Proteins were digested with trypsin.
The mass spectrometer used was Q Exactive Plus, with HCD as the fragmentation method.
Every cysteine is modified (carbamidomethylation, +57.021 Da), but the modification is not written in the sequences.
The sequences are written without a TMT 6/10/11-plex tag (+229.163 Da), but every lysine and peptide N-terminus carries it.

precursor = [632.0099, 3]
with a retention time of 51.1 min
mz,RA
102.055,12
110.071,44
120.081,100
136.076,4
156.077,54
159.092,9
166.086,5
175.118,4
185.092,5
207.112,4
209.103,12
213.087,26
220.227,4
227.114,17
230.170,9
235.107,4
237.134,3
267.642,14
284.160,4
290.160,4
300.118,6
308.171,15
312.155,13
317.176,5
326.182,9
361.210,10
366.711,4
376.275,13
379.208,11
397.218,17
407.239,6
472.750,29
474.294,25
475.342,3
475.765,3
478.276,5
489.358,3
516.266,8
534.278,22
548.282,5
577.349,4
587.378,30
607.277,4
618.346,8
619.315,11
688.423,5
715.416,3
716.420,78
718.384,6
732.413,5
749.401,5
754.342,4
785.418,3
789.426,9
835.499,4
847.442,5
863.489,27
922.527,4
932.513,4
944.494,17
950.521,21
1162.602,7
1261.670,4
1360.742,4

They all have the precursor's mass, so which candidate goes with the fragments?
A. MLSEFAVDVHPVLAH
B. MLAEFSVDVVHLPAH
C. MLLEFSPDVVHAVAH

C
The number of matched b and y ions is 4 for A, 4 for B and 23 for C.

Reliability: firm, 99%
Fragment annotation: 102.055 is E immonium, 110.071 is H immonium, 120.081 is F immonium, 156.077 is y1, 185.092 is internal SP, 207.112 is internal FS-28, 209.103 is y2-18, 213.087 is internal PD, 227.114 is y2, 230.170 is intact tag, 235.107 is internal FS, 237.134 is internal VH, 267.642 is y5^2, 300.118 is internal SPD, 308.171 is y3-18, 312.155 is internal PDV, 317.176 is y6^2, 326.182 is y3, 361.210 is b1, 366.711 is y7^2, 379.208 is y4-18, 397.218 is y4, 407.239 is internal VVHA, 472.750 is y9^2, 474.294 is b2, 516.266 is y10^2, 534.278 is y5, 548.282 is internal PDVVH, 587.378 is b3, 619.315 is internal PDVVHA, 688.423 is a4, 716.420 is b4, 732.413 is y7, 749.401 is b11^2, 835.499 is a5, 847.442 is y8, 863.489 is b5, 922.527 is a6, 932.513 is b6-18, 944.494 is y9, 950.521 is b6, 1162.602 is b8, 1261.670 is b9, 1360.742 is b10